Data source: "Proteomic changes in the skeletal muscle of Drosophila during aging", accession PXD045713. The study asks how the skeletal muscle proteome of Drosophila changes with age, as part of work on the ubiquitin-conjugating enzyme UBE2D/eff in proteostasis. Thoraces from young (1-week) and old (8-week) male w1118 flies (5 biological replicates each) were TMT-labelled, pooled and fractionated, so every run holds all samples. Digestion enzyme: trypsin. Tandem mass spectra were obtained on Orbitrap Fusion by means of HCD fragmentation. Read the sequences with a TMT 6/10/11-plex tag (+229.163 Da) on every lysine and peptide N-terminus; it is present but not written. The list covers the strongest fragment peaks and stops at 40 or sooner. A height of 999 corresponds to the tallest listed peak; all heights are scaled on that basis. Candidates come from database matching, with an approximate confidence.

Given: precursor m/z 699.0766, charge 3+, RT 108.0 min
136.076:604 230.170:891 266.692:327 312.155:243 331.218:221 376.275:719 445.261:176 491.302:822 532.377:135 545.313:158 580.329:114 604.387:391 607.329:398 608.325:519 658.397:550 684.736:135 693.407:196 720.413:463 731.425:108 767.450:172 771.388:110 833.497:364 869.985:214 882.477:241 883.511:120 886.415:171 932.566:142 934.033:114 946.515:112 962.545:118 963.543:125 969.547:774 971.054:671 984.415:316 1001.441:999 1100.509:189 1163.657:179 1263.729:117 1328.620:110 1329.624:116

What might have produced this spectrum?
TFELLVSLSQTDRK 0.99

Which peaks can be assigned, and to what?
376.275 -> y(1); 532.377 -> y(2); 266.692 -> y(2)^2+; 963.543 -> y(6); 1163.657 -> y(8); 331.218 -> b(1); 607.329 -> b(3); 720.413 -> b(4); 833.497 -> b(5); 932.566 -> b(6); 731.425 -> y(4)-NH3; 946.515 -> y(6)-NH3; 693.407 -> prec-NH3^3+; 230.170 -> whole tag
Looks chimeric with: TNYYDDVIDYIDK [z=3] - 445.261 -> b(2); 491.302 -> y(2); 604.387 -> y(3); 608.325 -> b(3); 767.450 -> y(4); 771.388 -> b(4); 882.477 -> y(5); 886.415 -> b(5); 1001.441 -> b(6); 1100.509 -> b(7); 1328.620 -> b(9)